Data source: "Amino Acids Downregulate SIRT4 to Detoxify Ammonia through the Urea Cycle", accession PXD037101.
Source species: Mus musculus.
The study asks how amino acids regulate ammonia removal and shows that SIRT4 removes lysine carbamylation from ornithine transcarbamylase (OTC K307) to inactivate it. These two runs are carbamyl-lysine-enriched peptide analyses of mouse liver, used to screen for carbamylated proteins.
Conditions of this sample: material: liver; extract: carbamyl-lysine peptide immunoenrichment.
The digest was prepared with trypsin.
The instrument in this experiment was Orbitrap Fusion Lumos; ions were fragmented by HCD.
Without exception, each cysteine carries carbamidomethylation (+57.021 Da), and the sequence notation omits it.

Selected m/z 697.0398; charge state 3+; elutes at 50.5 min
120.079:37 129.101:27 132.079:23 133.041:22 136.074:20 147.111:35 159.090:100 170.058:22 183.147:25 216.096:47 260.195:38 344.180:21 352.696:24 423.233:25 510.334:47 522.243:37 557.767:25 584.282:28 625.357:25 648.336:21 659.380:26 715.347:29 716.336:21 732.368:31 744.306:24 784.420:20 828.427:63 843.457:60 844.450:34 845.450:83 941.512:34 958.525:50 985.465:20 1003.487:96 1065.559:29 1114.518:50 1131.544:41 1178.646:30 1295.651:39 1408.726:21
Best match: WPTHPLLIQCFADHILK - 0.99
PTMs: only the fixed ones; Bond coverage: 10 of 16; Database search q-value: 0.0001; Taxon: Mus musculus; Measured neutral mass: 2088.098 Da
Ion assignments:
mz,ion
120.079,imm. F
129.101,y1-H2O
133.041,imm. C(cam)
147.111,y1
159.090,imm. W
260.195,y2
423.233,b7++
510.334,y4
522.243,b4
557.767,y9-NH3++
625.357,y5
659.380,PTHPLL internal
732.368,b6
784.420,y13++
843.457,y7
844.450,y14-NH3++
845.450,b7
958.525,b8
985.465,y8-H2O
1003.487,y8
1114.518,y9-NH3
1131.544,y9